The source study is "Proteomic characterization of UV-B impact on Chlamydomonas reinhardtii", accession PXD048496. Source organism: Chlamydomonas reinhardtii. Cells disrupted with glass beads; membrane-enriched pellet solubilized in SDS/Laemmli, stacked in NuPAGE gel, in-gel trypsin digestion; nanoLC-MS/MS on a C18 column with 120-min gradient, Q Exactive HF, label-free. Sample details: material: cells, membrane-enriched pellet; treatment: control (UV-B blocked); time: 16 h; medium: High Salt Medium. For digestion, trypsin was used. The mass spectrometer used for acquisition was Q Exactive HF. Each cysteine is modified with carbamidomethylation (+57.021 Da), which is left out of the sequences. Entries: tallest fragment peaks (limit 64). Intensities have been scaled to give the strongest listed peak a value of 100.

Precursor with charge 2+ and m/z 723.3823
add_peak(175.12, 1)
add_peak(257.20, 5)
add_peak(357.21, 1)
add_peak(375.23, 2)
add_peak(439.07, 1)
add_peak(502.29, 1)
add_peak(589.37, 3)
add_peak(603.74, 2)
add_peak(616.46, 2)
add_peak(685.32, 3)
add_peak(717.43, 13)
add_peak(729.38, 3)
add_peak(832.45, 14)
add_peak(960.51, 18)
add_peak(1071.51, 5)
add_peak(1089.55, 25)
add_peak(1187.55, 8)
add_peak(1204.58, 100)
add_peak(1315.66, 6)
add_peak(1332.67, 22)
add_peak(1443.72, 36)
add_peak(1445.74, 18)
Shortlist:
1) IKDEQDQTLSLR - 0.99
Chemical formula: C60H104N18O23
Calculated monoisotopic mass: 1444.7522 Da
Intensity explained: 76%
Protein: Succinate dehydrogenase [ubiquinone] iron-sulfur subunit, mitochondrial (CHLRE_06g264200v5, A8HX04)
Location: 96-107
Organism: Chlamydomonas reinhardtii
Fragment matches:
add_peak(175.12, 1) "y1"
add_peak(257.20, 5) "unassigned"
add_peak(357.21, 1) "b3"
add_peak(375.23, 2) "y3"
add_peak(439.07, 1) "unassigned"
add_peak(502.29, 1) "unassigned"
add_peak(589.37, 3) "y5"
add_peak(603.74, 2) "unassigned"
add_peak(616.46, 2) "unassigned"
add_peak(685.32, 3) "unassigned"
add_peak(717.43, 13) "y6"
add_peak(729.38, 3) "unassigned"
add_peak(832.45, 14) "y7"
add_peak(960.51, 18) "y8"
add_peak(1071.51, 5) "b9"
add_peak(1089.55, 25) "y9"
add_peak(1187.55, 8) "y10-NH3"
add_peak(1204.58, 100) "y10"
add_peak(1315.66, 6) "y11-NH3"
add_peak(1332.67, 22) "y11"
add_peak(1443.72, 36) "unassigned"
add_peak(1445.74, 18) "unassigned"